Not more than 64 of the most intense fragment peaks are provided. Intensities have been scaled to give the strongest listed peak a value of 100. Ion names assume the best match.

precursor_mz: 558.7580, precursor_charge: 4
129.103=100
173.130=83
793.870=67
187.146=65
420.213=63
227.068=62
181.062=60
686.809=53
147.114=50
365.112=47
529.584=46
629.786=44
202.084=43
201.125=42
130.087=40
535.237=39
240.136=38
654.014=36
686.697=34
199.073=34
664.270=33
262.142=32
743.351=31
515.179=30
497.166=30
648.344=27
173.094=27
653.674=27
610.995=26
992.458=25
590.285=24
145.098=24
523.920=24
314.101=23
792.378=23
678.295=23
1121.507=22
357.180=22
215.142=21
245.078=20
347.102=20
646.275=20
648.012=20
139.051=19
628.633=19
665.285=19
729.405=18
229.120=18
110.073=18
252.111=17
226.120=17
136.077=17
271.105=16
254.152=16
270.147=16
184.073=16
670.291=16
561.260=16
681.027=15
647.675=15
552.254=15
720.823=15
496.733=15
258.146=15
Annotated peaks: 147.114 -> y1 +K, 262.142 -> y2 +D, 420.213 -> y4 +SA, 535.237 -> y5 +D, 792.378 -> y7 +KE, 992.458 -> y9 +AE, 496.733 -> y9^2+, 1121.507 -> y10 +E, 561.260 -> y10^2+, 629.786 -> y11^2+ +H, 686.809 -> y12^2+ +N, 743.351 -> y13^2+ +L, 793.870 -> y14^2+ +T, 529.584 -> y14^3+, 245.078 -> b2 +ED, 646.275 -> b6, 720.823 -> b13^2+, 129.103 -> y1-H2O, 130.087 -> y1-NH3, 552.254 -> y10-H2O^2+, 678.295 -> y12-NH3^2+, 227.068 -> b2-H2O, 314.101 -> b3-H2O, 515.179 -> b5-H2O, 173.130 -> internal-SL-CO, 184.073 -> internal-SN-H2O, 187.146 -> internal-LT-CO, 201.125 -> internal-SL, 202.084 -> internal-SN, 215.142 -> internal-LT, 240.136 -> internal-EK-H2O, 252.111 -> internal-NH, 258.146 -> internal-EK, 110.073 -> H immonium
Candidate: EDSNSLTLNHEAEKEDSADK
Reliability: 99%
Modifications: none
Chemical formula: C89H142N26O41
Calculated monoisotopic mass: 2230.9826 Da
Mass error: +9.1 ppm
Share of listed intensity explained: 63%
Cleavages seen: 12 of 19
From protein: Rab9 effector protein with kelch motifs (RABEPK, Q7Z6M1)
Protein's organism: Homo sapiens
Observed mass: 2231.003 Da
Order not shown by the fragments: E1-D2, S3-L6, A12-E13, K14-E15, S17-A18

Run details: Derived from Homo sapiens. Protein cleavage by trypsin. Ion dissociation was performed by HCD.